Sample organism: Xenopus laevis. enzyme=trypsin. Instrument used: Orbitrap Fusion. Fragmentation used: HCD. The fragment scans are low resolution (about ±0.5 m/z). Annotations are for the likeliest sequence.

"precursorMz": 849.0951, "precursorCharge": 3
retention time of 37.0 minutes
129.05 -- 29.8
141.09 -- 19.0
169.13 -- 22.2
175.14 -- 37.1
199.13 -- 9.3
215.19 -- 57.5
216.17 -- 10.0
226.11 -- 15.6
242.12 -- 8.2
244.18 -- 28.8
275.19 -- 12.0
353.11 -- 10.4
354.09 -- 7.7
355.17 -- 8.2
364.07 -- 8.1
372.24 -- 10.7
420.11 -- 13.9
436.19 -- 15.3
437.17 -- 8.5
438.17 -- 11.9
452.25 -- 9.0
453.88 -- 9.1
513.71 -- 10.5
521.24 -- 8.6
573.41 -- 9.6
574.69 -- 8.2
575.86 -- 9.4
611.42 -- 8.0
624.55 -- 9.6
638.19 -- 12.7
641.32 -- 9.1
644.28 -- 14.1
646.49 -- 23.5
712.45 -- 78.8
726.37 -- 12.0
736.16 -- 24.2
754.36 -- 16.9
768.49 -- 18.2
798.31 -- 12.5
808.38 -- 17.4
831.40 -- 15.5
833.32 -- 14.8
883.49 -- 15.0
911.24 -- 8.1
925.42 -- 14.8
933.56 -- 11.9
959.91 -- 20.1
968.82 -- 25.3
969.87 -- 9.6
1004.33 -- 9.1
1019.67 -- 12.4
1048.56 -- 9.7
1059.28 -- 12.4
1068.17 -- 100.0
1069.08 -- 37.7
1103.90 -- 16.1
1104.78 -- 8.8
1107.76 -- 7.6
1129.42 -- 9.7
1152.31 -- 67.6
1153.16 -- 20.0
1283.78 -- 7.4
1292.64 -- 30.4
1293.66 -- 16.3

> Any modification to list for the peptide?
No, nothing to report.

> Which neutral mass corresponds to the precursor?
The expression (m/z − 1.00728) × 3 evaluates to 2544.263 Da.

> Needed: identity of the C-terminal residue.
Lysine, K.

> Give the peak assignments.
y(2) +KK at 275.19, y(11) at 1292.64, y(13)++ +SK at 754.36, y(14)++ +S at 798.31, y(15)++ +A at 833.32, y(19)++ at 1019.67, y(20)++ +P at 1068.17, y(20)+++ at 712.45, y(21)++ +A at 1103.90, y(21)+++ at 736.16, y(22)++ +P at 1152.31, y(22)+++ at 768.49, b(12)-H2O at 1107.76, a(2) at 215.19, y(5) or y(18)+++ at 646.49, y(17)++ or b(10)-H2O at 933.56, y(11) 13C at 1293.66

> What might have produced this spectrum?
EIPAPTATVASSKPSMSEDELEKK
Match probability: 99%

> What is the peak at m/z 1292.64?
You are looking at y(11) at m/z 1292.64, which corresponds to the last 11 residues (PSMSEDELEKK), charge 1+.

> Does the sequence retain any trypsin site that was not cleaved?
No cut occurred after K23, so the count is 1.